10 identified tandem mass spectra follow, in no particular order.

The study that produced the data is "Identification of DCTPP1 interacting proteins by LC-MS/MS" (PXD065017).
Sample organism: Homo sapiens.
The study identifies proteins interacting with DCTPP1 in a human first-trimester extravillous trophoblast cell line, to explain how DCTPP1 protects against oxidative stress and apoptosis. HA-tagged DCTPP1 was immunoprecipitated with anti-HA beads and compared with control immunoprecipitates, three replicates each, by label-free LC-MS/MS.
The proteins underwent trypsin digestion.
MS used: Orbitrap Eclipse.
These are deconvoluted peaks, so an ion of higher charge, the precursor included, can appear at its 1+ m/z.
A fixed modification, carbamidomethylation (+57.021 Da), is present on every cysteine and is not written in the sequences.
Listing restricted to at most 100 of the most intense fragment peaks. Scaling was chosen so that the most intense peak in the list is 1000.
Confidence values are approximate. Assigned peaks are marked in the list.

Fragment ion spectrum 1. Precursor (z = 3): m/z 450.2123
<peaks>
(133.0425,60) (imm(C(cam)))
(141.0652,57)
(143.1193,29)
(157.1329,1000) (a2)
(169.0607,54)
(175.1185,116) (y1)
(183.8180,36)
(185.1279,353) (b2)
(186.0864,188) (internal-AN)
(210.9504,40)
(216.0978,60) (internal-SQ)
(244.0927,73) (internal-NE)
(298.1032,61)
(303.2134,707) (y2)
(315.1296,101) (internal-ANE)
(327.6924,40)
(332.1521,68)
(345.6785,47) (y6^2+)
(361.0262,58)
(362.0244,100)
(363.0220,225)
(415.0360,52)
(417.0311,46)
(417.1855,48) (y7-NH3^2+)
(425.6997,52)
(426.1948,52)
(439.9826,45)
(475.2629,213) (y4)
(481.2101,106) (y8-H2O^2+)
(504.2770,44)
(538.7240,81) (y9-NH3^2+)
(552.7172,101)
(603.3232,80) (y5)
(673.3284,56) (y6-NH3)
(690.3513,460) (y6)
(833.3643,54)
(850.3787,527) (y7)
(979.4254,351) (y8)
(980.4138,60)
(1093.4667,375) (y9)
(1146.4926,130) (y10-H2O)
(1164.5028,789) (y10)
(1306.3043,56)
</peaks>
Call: ALANECSQGDKR, confident, 99%
Calculated mass: 1347.6201 Da; Precursor error: -3.7 ppm; Intensity explained: 82%; Bonds covered: 9 of 11; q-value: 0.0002; Protein match: ATPase family AAA domain-containing protein 2 (ATAD2, Q6PL18); Observed mass: 1347.615 Da

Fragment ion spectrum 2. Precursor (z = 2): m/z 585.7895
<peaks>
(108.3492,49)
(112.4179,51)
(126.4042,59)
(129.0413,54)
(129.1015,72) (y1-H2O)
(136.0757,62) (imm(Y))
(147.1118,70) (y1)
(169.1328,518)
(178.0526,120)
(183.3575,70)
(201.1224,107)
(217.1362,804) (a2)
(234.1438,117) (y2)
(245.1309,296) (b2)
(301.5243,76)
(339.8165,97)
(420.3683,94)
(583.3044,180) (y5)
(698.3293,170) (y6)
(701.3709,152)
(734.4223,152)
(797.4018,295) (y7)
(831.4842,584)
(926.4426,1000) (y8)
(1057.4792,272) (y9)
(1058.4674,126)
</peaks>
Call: IMEVDYSVSK, confident, 99%
Calculated mass: 1169.5638 Da; Precursor error: +0.5 ppm; Intensity explained: 59%; Bonds covered: 7 of 9; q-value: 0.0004; Protein match: Insulin-like growth factor 2 mRNA-binding protein 2 (IGF2BP2, Q9Y6M1); Observed mass: 1169.564 Da

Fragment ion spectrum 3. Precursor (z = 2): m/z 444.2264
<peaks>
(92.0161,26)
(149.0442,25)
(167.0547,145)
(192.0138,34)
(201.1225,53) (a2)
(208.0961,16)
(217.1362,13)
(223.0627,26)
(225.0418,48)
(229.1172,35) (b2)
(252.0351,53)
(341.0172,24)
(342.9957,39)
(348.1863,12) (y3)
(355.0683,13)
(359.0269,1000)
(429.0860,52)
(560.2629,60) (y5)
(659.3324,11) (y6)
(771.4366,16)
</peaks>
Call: DLVPDNSK, fairly confident, 90%
Calculated mass: 886.4396 Da; Precursor error: -1.5 ppm; Intensity explained: 10%; Bonds covered: 3 of 7; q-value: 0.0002; Protein match: RNA transcription, translation and transport factor protein (RTRAF, Q9Y224); Observed mass: 886.438 Da

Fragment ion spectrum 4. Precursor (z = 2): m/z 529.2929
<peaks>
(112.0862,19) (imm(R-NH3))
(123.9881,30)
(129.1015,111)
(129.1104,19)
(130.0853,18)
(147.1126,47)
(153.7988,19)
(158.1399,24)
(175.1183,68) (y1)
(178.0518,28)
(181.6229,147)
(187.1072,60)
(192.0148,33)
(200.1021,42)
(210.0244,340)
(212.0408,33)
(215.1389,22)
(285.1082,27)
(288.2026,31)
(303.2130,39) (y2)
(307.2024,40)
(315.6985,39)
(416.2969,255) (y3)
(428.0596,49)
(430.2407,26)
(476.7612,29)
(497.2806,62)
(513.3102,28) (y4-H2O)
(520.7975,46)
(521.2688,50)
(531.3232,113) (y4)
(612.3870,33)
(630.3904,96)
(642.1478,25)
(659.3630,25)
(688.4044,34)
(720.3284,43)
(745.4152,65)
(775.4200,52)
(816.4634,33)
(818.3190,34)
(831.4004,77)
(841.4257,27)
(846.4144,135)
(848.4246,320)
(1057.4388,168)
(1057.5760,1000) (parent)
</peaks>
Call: KPDWDLKR, fairly confident, 90%
Calculated mass: 1056.5716 Da; Precursor error: -0.4 ppm; Intensity explained: 38%; Bonds covered: 4 of 7; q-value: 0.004; Protein match: Coiled-coil domain-containing protein 12 (CCDC12, Q8WUD4); Observed mass: 1056.571 Da

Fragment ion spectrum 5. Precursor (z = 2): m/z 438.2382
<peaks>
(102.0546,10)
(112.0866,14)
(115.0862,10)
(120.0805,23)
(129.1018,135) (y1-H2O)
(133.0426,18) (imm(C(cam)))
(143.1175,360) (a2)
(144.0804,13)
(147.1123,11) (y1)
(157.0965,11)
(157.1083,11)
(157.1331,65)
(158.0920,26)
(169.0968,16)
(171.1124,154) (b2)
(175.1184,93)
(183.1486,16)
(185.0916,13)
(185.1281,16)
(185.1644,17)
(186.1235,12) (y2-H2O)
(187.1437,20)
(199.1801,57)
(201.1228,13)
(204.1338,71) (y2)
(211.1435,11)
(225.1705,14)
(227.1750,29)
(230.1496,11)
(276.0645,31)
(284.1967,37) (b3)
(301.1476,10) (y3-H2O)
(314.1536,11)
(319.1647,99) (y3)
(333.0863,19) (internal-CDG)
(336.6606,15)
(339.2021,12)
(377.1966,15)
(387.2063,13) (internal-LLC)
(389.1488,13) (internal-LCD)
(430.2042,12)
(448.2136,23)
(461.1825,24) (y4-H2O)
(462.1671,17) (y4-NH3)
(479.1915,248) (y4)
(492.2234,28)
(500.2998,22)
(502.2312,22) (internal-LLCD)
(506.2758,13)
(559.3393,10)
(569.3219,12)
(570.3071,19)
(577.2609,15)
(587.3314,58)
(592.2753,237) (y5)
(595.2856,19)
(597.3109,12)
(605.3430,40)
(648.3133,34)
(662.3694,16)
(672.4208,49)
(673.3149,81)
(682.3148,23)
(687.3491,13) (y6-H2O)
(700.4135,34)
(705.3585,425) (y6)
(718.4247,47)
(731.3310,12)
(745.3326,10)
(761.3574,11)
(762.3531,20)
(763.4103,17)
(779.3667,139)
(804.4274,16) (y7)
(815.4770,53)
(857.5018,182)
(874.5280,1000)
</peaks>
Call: AVLLCDGK, confident, 99%
Calculated mass: 874.4582 Da; Precursor error: +4.1 ppm; Intensity explained: 43%; Bonds covered: 7 of 7; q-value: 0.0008; Protein match: WD repeat and coiled-coil-containing protein (WDCP, Q9H6R7); Observed mass: 874.462 Da

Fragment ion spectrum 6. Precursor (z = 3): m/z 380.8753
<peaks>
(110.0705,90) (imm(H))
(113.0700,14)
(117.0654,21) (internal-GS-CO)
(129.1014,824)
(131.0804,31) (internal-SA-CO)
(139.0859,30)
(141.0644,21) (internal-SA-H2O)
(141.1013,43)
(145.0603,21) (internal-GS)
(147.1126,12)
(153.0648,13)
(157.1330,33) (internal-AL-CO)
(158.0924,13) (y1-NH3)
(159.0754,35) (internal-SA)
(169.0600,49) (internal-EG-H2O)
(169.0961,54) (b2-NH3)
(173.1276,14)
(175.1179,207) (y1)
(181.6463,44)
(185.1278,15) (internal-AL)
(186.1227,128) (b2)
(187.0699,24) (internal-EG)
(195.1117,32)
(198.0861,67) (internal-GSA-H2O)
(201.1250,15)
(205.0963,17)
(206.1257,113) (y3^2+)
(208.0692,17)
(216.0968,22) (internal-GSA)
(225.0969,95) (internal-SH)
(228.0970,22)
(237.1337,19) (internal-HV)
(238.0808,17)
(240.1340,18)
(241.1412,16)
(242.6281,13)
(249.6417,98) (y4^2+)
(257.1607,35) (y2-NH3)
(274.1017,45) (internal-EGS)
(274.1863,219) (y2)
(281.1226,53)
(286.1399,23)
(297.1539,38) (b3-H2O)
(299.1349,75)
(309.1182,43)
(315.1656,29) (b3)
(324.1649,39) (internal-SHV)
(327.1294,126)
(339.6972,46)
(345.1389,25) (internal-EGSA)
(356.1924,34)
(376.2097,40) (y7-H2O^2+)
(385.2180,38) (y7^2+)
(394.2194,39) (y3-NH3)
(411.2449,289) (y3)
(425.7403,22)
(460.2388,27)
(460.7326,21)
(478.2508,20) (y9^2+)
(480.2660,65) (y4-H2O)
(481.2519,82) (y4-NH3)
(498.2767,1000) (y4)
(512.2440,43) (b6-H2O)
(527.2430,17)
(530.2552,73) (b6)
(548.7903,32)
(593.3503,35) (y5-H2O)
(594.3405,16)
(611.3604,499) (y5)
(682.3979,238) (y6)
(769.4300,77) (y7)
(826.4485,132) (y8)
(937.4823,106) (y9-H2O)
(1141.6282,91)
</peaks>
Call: GKEGSALSHVR, confident, 99%
Calculated mass: 1139.6047 Da; Precursor error: -0.6 ppm; Intensity explained: 71%; Bonds covered: 9 of 10; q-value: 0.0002; Protein match: Protein LSM12 (LSM12, Q3MHD2); Observed mass: 1139.604 Da

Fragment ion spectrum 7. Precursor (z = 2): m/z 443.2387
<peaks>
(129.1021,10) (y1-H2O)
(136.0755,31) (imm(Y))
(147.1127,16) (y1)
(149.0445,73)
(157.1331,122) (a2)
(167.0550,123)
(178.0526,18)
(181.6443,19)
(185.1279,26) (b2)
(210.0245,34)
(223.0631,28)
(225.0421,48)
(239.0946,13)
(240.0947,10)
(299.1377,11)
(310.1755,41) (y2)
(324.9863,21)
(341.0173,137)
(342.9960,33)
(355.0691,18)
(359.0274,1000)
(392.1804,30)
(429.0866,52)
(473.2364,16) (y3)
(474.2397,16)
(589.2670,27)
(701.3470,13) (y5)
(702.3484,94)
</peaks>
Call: AILDYYK, fairly confident, 90%
Calculated mass: 884.4644 Da; Precursor error: -1.7 ppm; Intensity explained: 13%; Bonds covered: 4 of 6; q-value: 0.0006; Protein match: BTB/POZ domain-containing protein 10 (BTBD10, Q9BSF8); Observed mass: 884.463 Da

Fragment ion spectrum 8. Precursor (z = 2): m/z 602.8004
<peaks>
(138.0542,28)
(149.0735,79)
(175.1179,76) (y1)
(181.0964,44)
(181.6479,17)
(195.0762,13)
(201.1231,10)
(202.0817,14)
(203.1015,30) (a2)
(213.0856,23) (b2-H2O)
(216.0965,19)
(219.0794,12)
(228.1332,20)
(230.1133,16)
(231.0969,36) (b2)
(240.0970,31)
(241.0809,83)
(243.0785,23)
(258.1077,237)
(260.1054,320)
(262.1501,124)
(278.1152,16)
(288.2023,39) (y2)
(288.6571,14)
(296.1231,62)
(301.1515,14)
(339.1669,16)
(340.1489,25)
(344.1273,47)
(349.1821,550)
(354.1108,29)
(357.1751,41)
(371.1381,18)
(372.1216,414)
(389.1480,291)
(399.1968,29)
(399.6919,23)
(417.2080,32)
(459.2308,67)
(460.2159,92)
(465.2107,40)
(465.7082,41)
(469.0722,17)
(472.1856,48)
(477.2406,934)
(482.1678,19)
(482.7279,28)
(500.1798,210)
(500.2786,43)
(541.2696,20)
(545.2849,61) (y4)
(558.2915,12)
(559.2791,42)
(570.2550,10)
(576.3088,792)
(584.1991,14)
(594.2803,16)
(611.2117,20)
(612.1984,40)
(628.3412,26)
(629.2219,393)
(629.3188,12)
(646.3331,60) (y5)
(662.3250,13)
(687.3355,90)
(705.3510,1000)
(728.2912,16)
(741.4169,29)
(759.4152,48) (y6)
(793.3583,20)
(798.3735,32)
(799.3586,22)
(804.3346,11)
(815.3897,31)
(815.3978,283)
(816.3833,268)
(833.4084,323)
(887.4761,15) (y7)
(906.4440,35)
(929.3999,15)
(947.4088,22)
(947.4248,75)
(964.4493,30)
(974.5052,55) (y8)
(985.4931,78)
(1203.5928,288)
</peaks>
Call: TESQLTPCIR, fairly confident, 90%
Calculated mass: 1203.5918 Da; Precursor error: -4.6 ppm; Intensity explained: 5%; Bonds covered: 7 of 9; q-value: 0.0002; Protein match: BTB/POZ domain-containing protein 10 (BTBD10, Q9BSF8); Observed mass: 1203.586 Da

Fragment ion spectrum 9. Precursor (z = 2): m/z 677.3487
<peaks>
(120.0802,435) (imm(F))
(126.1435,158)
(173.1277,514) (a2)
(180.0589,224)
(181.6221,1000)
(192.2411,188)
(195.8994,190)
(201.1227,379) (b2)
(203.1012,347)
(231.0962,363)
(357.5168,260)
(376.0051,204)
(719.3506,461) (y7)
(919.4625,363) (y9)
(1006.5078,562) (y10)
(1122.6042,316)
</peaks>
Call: SLFSSIGEVESAK, fairly confident, 90%
Calculated mass: 1352.6824 Da; Precursor error: +0.4 ppm; Intensity explained: 45%; Bonds covered: 4 of 12; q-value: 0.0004; Protein match: ELAV-like protein 1 (ELAVL1, Q15717); Observed mass: 1352.683 Da

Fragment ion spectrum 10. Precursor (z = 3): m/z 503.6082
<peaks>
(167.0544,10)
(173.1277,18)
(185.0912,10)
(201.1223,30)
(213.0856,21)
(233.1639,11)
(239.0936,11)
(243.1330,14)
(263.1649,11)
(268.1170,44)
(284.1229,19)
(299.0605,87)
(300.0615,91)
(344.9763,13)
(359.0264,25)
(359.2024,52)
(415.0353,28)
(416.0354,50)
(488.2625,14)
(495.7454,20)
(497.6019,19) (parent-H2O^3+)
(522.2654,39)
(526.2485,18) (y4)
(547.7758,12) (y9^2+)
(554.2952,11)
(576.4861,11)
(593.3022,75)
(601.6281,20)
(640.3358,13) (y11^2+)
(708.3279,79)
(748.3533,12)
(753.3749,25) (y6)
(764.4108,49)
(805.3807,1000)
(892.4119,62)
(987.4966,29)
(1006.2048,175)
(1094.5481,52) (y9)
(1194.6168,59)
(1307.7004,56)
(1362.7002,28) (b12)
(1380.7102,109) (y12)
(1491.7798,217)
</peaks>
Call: KTGKPMINLYTDK, fairly confident, 90%
Calculated mass: 1507.8069 Da; Precursor error: -2.7 ppm; Intensity explained: 10%; Bonds covered: 6 of 12; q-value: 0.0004; Protein match: TATA-binding protein-associated factor 2N (TAF15, Q92804); Observed mass: 1507.803 Da